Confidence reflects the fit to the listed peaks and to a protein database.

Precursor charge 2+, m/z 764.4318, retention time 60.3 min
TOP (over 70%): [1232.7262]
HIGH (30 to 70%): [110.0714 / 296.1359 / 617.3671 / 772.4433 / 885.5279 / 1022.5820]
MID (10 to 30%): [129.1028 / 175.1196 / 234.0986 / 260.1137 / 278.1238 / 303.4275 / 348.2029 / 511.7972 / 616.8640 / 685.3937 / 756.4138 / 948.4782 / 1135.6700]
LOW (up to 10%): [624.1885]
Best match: GTHPIHLHLISFR (0.99)
Modified residues: none
Error: +1.3 ppm
Intensity explained: 80%
Bond coverage: 7 of 12
Protein match: Spore copper-dependent laccase (Outer coat) (BATR1942_00660, A0ABN3Z8T9)
Measured neutral mass: 1526.849 Da
Order taken from the database: G1-T2, H8-F12
Ions assigned: 110.0714 (H immonium), 175.1196 (y1), 278.1238 (b3-18), 296.1359 (b3), 348.2029 (int(HPI)), 511.7972 (y8^2), 616.8640 (y10^2), 617.3671 (y10^2 isotope), 685.3937 (y11^2), 756.4138 (b7), 772.4433 (y6), 885.5279 (y7), 1022.5820 (y8), 1135.6700 (y9), 1232.7262 (y10)

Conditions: Sample: Bacillus atrophaeus ATCC 9372. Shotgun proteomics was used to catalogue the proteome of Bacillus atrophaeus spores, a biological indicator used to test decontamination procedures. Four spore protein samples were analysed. The sample: strain: ATCC 9372; material: spores; extract: SDS-PAGE single band, trypsin digest. Proteins were subjected to digestion with trypsin. Measurements were performed with Q Exactive HF as the instrument.